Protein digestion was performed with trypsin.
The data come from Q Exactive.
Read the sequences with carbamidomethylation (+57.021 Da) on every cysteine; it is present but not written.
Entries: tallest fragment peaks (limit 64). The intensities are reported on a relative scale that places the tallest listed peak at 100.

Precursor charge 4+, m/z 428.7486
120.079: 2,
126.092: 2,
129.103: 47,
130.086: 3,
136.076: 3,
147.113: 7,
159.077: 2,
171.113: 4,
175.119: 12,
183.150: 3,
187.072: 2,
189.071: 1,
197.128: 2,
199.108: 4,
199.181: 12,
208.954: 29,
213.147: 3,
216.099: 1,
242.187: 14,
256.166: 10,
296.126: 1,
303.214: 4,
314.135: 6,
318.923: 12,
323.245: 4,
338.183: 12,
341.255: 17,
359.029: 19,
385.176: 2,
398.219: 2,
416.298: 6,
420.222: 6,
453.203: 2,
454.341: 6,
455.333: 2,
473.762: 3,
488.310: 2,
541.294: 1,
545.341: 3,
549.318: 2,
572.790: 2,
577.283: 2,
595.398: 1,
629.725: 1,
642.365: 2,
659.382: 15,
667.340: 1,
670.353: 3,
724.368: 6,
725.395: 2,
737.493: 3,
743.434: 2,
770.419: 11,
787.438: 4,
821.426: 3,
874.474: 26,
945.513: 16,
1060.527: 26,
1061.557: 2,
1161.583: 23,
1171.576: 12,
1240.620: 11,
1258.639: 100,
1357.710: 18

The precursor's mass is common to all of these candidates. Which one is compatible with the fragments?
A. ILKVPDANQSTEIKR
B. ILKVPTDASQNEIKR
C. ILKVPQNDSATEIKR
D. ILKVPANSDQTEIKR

Choice B, ILKVPTDASQNEIKR. Matched ions (b and y): 9 for A, 14 for B, 9 for C and 9 for D.

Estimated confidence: confident, 99%
Fragment ions: 175.119 [y(1)] | 303.214 [y(2)] | 416.298 [y(3)] | 545.341 [y(4)] | 659.382 [y(5)] | 787.438 [y(6)] | 874.474 [y(7)] | 945.513 [y(8)] | 1060.527 [y(9)] | 1161.583 [y(10)] | 1258.639 [y(11)] | 420.222 [y(11)^3] | 1357.710 [y(12)] | 454.341 [b(4)] | 642.365 [y(5)-17] | 770.419 [y(6)-17] | 572.790 [y(10)-17^2] | 1240.620 [y(11)-18] | 670.353 [y(12)-18^2] | 199.181 [a(2)] | 159.077 [internal AS] | 171.113 [internal PT-28] | 187.072 [internal DA] | 197.128 [internal VP] | 199.108 [internal PT] | 216.099 [internal SQ] | 242.187 [internal LK] | 296.126 [internal PTD-18] | 314.135 [internal PTD] | 341.255 [internal LKV]